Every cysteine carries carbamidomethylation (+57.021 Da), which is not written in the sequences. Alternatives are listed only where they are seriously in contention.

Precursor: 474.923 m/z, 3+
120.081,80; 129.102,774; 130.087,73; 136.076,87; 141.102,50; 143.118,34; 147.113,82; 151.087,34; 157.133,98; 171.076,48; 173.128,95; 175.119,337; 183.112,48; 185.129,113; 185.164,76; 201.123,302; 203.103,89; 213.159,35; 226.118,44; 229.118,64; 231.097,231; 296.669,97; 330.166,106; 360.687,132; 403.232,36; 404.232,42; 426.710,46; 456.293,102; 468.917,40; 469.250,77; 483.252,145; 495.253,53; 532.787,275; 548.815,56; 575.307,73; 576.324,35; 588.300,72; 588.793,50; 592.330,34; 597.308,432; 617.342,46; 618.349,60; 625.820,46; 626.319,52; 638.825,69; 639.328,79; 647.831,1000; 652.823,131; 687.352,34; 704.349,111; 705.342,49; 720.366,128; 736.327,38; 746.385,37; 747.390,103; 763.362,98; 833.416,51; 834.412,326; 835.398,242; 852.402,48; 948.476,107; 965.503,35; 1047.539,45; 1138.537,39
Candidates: {"KTEVLMENFRR": "99%"}
Modified residues: none
Calculated monoisotopic mass: 1421.7449 Da
Explained intensity: 54%
Bonds covered: 7 of 10
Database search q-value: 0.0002
Taxon: Homo sapiens
Observed mass: 1421.747 Da
Fragment assignments: {"120.081": "imm. F", "175.119": "y1", "185.164": "internal VL-CO", "201.123": "internal EV-CO", "203.103": "internal TE-CO", "213.159": "internal VL", "229.118": "internal EV", "231.097": "internal TE", "296.669": "y4 2+", "330.166": "internal TEV", "426.710": "y6 2+", "468.917": "parent-H2O 3+", "469.250": "parent-NH3 3+", "483.252": "y7 2+", "532.787": "y8 2+", "575.307": "y4-NH3", "588.300": "y9-H2O 2+", "588.793": "y9-NH3 2+", "592.330": "y4", "597.308": "y9 2+", "638.825": "y10-H2O 2+", "639.328": "y10-H2O 2+ M+1", "647.831": "y10 2+", "704.349": "y5-NH3", "948.476": "y7-NH3", "965.503": "y7", "1047.539": "y8-NH3"}

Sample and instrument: Sampled organism(s): Homo sapiens. Proteins were proteolysed with trypsin. These are HCD spectra acquired on Orbitrap Exploris 480.